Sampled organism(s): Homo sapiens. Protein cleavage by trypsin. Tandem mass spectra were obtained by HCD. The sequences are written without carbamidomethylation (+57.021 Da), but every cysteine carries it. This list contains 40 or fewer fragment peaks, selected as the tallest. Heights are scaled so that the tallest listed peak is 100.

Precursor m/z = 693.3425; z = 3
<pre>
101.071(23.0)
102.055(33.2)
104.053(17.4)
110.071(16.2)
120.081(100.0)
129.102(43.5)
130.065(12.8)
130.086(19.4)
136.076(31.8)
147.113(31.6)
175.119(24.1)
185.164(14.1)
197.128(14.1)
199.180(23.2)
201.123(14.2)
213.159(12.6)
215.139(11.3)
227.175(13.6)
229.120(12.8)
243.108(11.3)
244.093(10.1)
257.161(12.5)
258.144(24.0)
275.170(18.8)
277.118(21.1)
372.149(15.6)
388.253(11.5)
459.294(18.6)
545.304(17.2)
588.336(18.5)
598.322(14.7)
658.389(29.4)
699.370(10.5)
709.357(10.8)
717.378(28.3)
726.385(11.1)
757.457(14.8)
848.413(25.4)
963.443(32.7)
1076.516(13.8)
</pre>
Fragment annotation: y1 +K (147.113); y2 +Q (275.170); y3 +I (388.253); y4 +A (459.294); y5 +E (588.336); y6 +E (717.378); y7 +M (848.413); y8 +D (963.443); y9 +L (1076.516); b2 +LL (227.175); b5 +QNE (598.322); b6 +Q (726.385); y1-H2O (129.102); y1-NH3 (130.086); y2-H2O (257.161); y2-NH3 (258.144); y6-H2O (699.370); b6-NH3 (709.357); a2 (199.180); QN internal (243.108); NE internal (244.093); FE internal (277.118); QNE internal (372.149); immonium Q (101.071); immonium E (102.055); immonium M (104.053); immonium F (120.081)
Interpretation: LLQNEQFELDMEEAIQK
Reliability: almost certain, 99%
PTMs: none
Monoisotopic mass: 2077.0038 Da
Mass error: +0.9 ppm
Matched intensity: 73%
Protein match: Meiosis-specific nuclear structural protein 1 (MNS1, Q8NEH6)
Residues: 59-75
Neutral mass: 2077.006 Da
Order taken from the database: Q3-E5, F7-E8